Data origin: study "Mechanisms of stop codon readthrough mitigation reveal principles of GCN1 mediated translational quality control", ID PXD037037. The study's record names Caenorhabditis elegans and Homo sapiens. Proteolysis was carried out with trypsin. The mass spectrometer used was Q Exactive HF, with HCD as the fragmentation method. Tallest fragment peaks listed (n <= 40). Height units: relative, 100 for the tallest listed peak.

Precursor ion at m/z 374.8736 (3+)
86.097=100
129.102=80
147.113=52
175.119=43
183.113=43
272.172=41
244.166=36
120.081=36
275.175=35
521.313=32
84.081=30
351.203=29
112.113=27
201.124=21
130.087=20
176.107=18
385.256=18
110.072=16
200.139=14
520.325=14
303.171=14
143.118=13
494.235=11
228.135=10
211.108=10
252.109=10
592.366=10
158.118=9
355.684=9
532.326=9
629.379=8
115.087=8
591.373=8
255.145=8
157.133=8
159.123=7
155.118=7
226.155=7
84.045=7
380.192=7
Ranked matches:
1. LEHNPFIPR: confident
Modifications: none | Molecular formula: C52H79N15O13 | Theoretical neutral mass: 1121.5982 Da | Cleavages seen: 6 of 8 | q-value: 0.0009 | Protein: Ras suppressor protein 1 (rsu-1, Q09497) | Location: 206-214 | Observed mass: 1121.599 Da | Residues whose order the peaks leave open: L1-H3
Ion assignments:
84.045: immonium E-H2O
86.097: immonium L/I
110.072: immonium H
120.081: immonium F
175.119: y1
255.145: y2-NH3
272.172: y2
380.192: b3
385.256: y3
494.235: b4
532.326: y4
629.379: y5